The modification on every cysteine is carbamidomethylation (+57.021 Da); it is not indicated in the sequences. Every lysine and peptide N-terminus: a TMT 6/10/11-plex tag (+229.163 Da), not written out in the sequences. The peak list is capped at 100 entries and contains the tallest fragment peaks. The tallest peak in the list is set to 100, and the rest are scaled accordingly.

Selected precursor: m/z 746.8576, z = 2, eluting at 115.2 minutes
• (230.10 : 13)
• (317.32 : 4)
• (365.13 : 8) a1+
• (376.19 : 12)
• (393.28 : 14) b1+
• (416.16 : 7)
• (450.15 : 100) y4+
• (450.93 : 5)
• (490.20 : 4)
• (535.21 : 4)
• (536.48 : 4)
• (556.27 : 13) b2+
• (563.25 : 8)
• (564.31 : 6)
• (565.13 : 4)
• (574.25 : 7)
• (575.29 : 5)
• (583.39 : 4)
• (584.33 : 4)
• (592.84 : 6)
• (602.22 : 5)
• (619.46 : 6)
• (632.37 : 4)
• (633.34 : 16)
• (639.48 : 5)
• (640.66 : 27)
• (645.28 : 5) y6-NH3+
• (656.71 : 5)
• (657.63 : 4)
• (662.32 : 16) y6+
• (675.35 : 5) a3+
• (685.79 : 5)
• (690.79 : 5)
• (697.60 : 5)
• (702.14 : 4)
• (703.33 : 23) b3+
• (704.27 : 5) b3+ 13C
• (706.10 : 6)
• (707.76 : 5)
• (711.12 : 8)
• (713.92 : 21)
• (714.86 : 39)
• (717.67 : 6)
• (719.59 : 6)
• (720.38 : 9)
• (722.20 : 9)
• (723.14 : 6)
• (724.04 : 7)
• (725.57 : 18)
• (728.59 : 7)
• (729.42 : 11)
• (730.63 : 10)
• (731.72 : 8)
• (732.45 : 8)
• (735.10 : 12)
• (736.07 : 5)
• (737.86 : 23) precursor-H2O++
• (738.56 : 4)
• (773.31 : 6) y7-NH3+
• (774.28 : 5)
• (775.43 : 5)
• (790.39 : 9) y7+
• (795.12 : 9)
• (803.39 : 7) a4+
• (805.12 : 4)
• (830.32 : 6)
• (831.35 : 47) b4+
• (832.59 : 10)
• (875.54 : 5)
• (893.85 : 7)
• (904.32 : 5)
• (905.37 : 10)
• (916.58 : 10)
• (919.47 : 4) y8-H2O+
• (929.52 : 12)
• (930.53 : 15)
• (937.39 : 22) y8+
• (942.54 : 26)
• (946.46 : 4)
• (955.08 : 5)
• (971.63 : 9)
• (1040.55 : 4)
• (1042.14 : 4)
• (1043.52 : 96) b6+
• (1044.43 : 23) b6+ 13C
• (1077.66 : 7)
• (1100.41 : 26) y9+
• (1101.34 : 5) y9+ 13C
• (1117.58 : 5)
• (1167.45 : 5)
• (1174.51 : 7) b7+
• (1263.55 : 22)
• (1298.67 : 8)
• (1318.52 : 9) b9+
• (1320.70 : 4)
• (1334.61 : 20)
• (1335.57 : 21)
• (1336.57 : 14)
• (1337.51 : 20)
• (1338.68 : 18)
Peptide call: YYFQPDMGSR
Match probability: 0.99
Monoisotopic mass: 1491.7019 Da; Matched intensity: 41%; Bond coverage: 7 of 9; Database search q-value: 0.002; Protein: Collagen alpha-6(VI) chain (Col6a6, Q8C6K9); Precursor neutral mass: 1491.701 Da

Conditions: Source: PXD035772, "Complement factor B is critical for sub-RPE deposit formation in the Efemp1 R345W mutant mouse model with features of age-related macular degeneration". Species: Mus musculus. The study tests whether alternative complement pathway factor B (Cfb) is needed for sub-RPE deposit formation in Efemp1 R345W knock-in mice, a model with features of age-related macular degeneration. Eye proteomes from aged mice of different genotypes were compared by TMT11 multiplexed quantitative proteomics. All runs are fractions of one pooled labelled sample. Cleaved with trypsin. Fragment spectra were generated by CID and measured on Orbitrap Fusion Lumos. Fragment tolerance: 0.5 m/z.